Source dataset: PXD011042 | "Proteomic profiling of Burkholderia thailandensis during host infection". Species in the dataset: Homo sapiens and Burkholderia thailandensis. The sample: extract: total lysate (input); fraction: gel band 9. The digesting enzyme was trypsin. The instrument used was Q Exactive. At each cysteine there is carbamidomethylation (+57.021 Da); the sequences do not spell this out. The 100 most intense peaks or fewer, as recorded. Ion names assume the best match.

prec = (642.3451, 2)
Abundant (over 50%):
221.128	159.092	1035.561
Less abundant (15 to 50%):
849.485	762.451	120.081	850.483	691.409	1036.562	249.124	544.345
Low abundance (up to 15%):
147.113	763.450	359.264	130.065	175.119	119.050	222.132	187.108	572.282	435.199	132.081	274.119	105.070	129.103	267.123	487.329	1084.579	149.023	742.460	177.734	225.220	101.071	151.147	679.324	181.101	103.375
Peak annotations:
- y1, 147.113
- y3, 359.264
- y4, 487.329
- y5, 544.345
- y6, 691.409
- y7, 762.451
- y8, 849.485
- y9, 1035.561
- b2, 249.124
- b3, 435.199
- y1-H2O, 129.103
- a2, 221.128
- internal WS, 274.119
- Imm-Q, 101.071
- Imm-F, 120.081
- Imm-W, 159.092
- a2 13C, 222.132
- y7 13C, 763.450
- y8 13C, 850.483
- y9 13C, 1036.562
Possible peptides:
1. TFWSAFGQVLK (99%)
Molecular formula: C63H90N14O15
Monoisotopic mass: 1282.6710 Da
Intensity explained: 81%
From protein: Chaperone protein HtpG (htpG, Q2SZZ0)
Position in protein: 380-390
Species: Burkholderia thailandensis
Precursor neutral mass: 1282.676 Da
Residues the ladder does not order: T1-F2, V9-L10